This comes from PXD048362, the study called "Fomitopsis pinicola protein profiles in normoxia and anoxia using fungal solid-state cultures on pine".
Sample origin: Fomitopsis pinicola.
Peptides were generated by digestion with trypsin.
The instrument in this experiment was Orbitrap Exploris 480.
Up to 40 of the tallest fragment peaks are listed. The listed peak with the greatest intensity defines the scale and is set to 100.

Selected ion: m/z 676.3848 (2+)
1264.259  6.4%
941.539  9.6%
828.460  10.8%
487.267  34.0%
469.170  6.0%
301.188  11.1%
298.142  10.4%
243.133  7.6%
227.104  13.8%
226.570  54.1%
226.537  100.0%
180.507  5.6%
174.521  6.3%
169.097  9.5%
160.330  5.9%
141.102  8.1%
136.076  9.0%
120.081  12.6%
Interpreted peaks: 487.267 = y4, 828.460 = y7, 941.539 = y8, 169.097 = b2, 298.142 = b3, 141.102 = a2
Best candidate: APELLEVLPWGK, fairly high, 90%
Mods: none
Cleavages seen: 5 of 11
Measured neutral mass: 1350.755 Da
Residues whose order the peaks leave open: A1-P2, E6-L8, P9-K12